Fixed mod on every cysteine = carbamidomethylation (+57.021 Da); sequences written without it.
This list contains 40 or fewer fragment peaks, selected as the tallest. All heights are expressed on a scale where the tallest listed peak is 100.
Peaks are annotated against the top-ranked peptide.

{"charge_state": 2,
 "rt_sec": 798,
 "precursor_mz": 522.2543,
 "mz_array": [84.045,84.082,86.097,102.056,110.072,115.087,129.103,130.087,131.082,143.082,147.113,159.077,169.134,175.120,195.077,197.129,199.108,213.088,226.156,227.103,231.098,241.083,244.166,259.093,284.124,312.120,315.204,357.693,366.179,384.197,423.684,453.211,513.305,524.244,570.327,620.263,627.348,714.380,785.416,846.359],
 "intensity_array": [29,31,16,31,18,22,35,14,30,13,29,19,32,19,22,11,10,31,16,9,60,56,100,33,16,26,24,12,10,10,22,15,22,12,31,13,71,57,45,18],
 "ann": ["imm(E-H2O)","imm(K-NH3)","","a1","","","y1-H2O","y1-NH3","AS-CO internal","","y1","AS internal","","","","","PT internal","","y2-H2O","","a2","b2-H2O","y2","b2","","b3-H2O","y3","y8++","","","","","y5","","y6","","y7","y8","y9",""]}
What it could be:
#1 EEASGGPTAPK: confident, 99%
Modifications: none
Formula: C43H70N12O18
Precursor error: +0.9 ppm
Bonds covered: 8 of 10
From protein: Vasodilator-stimulated phosphoprotein (VASP, P50552)

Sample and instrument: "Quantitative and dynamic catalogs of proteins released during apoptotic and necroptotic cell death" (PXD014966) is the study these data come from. Species: Homo sapiens. The sample: time: 1 h; method: label-free. Cleavage enzyme: trypsin. Fragment ions were generated by HCD.